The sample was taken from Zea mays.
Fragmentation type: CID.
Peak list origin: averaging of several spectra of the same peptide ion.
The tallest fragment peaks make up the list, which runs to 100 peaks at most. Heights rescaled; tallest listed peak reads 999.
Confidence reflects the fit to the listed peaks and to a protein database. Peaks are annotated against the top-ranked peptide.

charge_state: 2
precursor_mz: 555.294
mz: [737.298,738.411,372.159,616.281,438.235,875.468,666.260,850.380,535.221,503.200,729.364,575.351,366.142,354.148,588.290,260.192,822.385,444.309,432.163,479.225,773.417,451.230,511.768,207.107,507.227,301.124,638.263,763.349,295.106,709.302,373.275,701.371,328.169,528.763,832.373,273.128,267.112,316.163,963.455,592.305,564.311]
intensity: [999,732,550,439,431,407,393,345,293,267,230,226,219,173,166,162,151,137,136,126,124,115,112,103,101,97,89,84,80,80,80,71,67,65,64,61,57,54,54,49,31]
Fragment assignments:
mz,ion
207.107,a2
260.192,y2
267.112,internal-YM-CO
273.128,internal-HY-CO
295.106,internal-YM
301.124,internal-HY
316.163,internal-MAL
354.148,b3-H2O
366.142,internal-YMA
372.159,b3
373.275,y3
432.163,internal-HYM
438.235,y7++
444.309,y4
479.225,internal-YMAL
503.200,internal-HYMA
507.227,a4
511.768,y8++
535.221,b4
575.351,y5
638.263,a5
666.260,b5
709.302,a6
737.298,b6
738.411,y6
822.385,a7
832.373,b7-H2O
850.380,b7
875.468,y7
963.455,b8
Interpretation: SFHYMALLK (confidence 0.99)
Calculated monoisotopic mass: 1108.5739 Da
Bond coverage: 8 of 8
Residues whose order the peaks leave open: none